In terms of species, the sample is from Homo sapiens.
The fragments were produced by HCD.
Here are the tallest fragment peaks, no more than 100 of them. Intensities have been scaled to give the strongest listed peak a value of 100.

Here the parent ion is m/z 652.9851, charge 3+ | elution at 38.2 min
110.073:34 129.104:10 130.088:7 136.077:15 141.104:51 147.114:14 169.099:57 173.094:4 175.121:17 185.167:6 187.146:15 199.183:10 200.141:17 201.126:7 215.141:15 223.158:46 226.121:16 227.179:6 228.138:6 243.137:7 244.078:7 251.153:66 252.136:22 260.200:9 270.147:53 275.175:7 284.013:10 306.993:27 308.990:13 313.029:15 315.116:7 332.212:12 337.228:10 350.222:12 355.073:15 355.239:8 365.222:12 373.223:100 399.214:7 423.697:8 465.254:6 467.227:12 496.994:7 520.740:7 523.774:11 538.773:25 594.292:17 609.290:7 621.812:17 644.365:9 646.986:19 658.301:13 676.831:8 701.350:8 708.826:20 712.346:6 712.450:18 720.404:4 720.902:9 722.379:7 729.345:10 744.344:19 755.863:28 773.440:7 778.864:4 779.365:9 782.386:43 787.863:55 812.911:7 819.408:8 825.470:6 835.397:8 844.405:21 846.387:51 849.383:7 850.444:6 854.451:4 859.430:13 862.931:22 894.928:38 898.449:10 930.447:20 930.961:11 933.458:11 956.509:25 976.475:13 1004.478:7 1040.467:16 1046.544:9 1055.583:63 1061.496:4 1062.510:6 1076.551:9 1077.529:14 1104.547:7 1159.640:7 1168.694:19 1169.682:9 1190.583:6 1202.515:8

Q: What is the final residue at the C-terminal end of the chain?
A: Arginine, symbol R.

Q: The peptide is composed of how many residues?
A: A total of 18 residues.

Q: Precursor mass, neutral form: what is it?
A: Taking the proton mass 1.00728 off the m/z and then multiplying by 3 gives 1955.933 Da.

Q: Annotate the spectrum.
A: 175.12 y1; 373.22 y3; 846.39 y7; 423.70 y7^2+; 1040.47 y9; 520.74 y9^2+; 658.30 y11^2+; 708.83 y12^2+; 744.34 y13^2+; 787.86 y14^2+; 844.41 y15^2+; 894.93 y16^2+; 930.45 y17^2+; 169.10 b2; 270.15 b3; 782.39 y7-64; 976.48 y9-64; 676.83 y12-64^2+; 712.35 y13-64^2+; 755.86 y14-64^2+; 835.40 y15-18^2+; 862.93 y16-64^2+; 898.45 y17-64^2+; 252.14 b3-18; 365.22 b4-18; 141.10 a2; 646.99 parent-18^3+; 110.07 Imm-H

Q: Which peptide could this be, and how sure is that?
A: PATLSATFQGHPM[Oxidation]NDPTR
Confidence: 99%

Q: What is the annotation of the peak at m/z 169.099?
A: The peak at m/z 169.099 is the ion b2, which here means the first 2 residues (PA), charge 1+.

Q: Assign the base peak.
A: m/z: 373.223 | Ion: y3 | Description: the last 3 residues (PTR), charge 1+

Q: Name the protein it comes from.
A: Glycosylated lysosomal membrane protein (GLMP, Q8WWB7), residues 166 to 183.